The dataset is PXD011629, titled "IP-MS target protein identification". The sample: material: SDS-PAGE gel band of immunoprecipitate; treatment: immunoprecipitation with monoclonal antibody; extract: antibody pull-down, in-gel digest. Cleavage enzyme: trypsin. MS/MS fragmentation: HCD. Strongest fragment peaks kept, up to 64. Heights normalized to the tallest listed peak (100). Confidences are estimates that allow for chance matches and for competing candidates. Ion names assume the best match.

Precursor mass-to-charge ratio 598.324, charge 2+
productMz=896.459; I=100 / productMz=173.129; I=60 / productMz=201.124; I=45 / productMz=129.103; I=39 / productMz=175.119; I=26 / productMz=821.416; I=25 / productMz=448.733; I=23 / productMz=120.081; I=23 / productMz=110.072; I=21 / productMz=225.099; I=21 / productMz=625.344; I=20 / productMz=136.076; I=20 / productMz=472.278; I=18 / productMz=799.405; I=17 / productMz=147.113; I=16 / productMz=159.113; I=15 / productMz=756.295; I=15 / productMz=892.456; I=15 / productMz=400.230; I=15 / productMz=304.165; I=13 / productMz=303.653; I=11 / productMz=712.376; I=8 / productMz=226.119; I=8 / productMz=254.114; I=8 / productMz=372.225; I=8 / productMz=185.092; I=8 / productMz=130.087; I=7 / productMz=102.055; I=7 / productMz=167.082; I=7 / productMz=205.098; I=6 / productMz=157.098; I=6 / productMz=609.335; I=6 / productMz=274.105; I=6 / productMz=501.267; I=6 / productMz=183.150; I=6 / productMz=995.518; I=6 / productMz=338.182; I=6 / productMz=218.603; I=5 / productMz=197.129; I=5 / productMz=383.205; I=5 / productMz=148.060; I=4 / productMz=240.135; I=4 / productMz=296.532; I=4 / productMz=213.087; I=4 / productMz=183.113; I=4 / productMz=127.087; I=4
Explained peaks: 175.119 is y1, 400.230 is y3, 625.344 is y5, 712.376 is y6, 799.405 is y7, 896.459 is y8, 448.733 is y8^2, 995.518 is y9, 201.124 is b2, 383.205 is y3-NH3, 183.113 is b2-H2O, 173.129 is a2, 157.098 is int PS-CO, 167.082 is int PS-H2O, 185.092 is int PS, 197.129 is int VP, 226.119 is int PQ
Sequence: SIVPSSPQPQR, probability 99%
Monoisotopic mass: 1194.6357 Da
Intensity explained: 51%
Cleavages seen: 7 of 10
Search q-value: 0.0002